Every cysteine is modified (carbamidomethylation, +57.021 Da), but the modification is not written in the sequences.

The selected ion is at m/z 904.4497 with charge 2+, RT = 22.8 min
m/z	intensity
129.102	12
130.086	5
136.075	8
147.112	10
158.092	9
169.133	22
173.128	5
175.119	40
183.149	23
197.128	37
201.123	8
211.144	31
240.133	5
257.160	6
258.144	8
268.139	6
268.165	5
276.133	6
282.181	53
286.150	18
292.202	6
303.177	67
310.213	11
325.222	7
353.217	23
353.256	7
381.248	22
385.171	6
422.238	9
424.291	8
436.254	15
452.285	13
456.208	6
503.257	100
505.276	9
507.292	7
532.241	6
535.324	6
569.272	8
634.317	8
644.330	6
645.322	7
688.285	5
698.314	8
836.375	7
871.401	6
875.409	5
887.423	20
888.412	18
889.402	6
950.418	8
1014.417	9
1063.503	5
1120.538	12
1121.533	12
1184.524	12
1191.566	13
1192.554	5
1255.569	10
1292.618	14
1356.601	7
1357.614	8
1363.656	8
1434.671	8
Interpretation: VPLAATAGLNSDEM[Oxidation]FQK
Assignment confidence: 99%
PTMs: oxidation on M14 | Calculated mass: 1806.8822 Da | Protein's organism: Homo sapiens | Neutral mass: 1806.885 Da
Annotation: int PLA (282.181), b2+ (197.128), int PLAA (353.217), b4+ (381.248), a2+ (169.133), b5+ (452.285), y11-CH4SO+ (1191.566), y1-H2O+ (129.102), y10+ (1184.524), b3+ (310.213), y1+ (147.112), y11+ (1255.569), y3+ (422.238), y8+ (1014.417), y4-CH4SO+ (505.276), a5+ (424.291), y12+ isotope (1357.614), y5+ (698.314), y5-CH4SO+ (634.317), y4+ (569.272), y8-CH4SO+ (950.418), y2-NH3+ (258.144), y7-CH4SO+ (836.375), a4+ (353.256), y12+ (1356.601), b3-H2O+ (292.202), y2-H2O+ (257.160), b6-H2O+ (535.324), y1-NH3+ (130.086), y9-CH4SO+ (1063.503)

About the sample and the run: This one is from Homo sapiens. Complexome profiling asks how mitochondrial respiratory chain complexes and supercomplexes depend on each other structurally. Conditions of this sample: run type: fraction series; strain: 143B osteosarcoma-derived cybrid; genotype: lacking mitochondrial MT-CO2 (Cox2); extract: blue-native gel slice, in-gel tryptic digest; fraction: 36. Digestion was done with trypsin. Measured on Q Exactive (HCD).